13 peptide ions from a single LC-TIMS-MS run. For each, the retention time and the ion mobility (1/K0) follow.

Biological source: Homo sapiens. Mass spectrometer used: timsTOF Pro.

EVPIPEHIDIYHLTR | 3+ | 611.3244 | 65.6 min | 0.892
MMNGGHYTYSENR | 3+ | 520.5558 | 24.1 min | 0.793
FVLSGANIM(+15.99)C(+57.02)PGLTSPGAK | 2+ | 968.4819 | 65.3 min | 1.144
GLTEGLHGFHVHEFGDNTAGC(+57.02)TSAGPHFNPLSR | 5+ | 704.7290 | 60.6 min | 1.010
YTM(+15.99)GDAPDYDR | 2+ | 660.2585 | 26.5 min | 0.921
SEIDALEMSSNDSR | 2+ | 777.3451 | 47.3 min | 1.000
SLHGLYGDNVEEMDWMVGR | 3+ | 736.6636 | 73.9 min | 0.914
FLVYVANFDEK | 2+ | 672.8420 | 69.9 min | 1.000
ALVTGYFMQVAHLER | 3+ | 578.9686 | 75.0 min | 0.885
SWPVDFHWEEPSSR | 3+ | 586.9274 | 69.2 min | 0.806
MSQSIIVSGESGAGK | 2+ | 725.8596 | 37.6 min | 0.983
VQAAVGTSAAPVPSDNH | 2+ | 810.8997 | 37.0 min | 1.040
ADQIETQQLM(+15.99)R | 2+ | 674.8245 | 31.6 min | 0.963